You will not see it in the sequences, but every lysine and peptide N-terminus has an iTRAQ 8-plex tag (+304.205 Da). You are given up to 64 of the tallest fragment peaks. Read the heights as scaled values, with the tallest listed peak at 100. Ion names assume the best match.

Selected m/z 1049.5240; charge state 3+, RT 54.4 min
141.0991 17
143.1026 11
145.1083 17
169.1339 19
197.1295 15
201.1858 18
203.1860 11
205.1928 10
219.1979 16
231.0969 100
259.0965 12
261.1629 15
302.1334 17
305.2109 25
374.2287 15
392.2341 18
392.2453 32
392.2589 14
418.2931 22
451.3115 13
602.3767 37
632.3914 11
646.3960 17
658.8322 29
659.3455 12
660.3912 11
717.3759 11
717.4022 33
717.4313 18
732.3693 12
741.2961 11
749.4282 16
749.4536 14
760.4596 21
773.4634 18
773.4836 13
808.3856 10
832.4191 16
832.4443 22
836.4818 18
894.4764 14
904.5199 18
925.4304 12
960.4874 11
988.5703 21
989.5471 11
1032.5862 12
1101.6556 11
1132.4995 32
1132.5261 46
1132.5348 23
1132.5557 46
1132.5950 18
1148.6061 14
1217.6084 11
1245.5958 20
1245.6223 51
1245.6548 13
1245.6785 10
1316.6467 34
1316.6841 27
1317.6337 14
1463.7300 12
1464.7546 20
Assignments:
mz,ion
451.3115,y1
749.4536,y4
836.4818,y5
418.2931,b1
660.3912,b4
773.4836,b5
904.5199,b6
1032.5862,b7
305.2109,whole tag
Best hit: LGNALMQDPSMSSMLESLTSPSNK
Confidence: fairly confident
PTMs: only the fixed ones | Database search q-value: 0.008

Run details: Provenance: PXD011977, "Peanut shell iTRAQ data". The sample is from Arachis hypogaea. Sample conditions: run type: fraction series; material: shell; extract: high-pH reversed-phase peptide fraction; itraq channels: mixed treatment conditions. Proteins were subjected to digestion with trypsin. MS used: TripleTOF 5600.